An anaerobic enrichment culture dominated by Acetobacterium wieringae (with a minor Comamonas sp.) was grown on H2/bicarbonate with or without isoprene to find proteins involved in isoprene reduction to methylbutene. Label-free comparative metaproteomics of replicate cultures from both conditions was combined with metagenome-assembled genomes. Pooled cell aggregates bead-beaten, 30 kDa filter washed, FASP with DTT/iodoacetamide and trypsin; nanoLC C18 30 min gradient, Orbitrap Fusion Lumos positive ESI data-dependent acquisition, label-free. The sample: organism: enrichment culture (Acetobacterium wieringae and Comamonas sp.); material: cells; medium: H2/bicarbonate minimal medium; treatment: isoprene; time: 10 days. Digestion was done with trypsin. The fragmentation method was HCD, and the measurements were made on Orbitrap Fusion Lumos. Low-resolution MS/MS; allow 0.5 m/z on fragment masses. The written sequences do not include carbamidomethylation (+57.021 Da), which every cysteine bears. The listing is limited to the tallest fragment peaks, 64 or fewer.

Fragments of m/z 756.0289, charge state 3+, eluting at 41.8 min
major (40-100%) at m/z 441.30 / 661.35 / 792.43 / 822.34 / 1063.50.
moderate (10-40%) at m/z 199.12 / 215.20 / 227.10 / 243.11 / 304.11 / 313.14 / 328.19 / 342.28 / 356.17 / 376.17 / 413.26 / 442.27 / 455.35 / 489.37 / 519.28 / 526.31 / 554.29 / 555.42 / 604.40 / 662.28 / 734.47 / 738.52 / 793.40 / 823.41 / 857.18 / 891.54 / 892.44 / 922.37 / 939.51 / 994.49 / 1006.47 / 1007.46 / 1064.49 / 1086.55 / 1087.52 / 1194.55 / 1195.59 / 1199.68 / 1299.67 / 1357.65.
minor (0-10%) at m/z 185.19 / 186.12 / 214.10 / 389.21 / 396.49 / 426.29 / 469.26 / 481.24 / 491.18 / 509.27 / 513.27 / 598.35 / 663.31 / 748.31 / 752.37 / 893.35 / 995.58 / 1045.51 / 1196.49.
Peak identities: 376.17 [y3 +NSR] | 489.37 [y4 +I] | 604.40 [y5 +D] | 661.35 [y6 +G] | 792.43 [y7 +M] | 1006.47 [y9 +DV] | 1063.50 [y10 +G] | 1194.55 [y11 +M] | 1357.65 [y12 +Y] | 857.18 [y15^2 +PEE] | 243.11 [b2 +LE] | 342.28 [b3 +V] | 441.30 [b4 +V] | 554.29 [b5 +I] | 1045.51 [y10-18] | 215.20 [a2] | 413.26 [a4] | 891.54 [y8 or b8-18] | 442.27 [b4 13C] | 555.42 [b5 13C] | 662.28 [y6 13C] | 793.40 [y7 13C] | 1007.46 [y9 13C] | 1064.49 [y10 13C] | 1195.59 [y11 13C]
Sequences that fit: {"LEVVIPEEYMGDVMGDINSR": "99%"}
Modified residues: none
Calculated monoisotopic mass: 2265.0657 Da
Precursor mass error: -0.4 ppm
Measured neutral mass: 2265.065 Da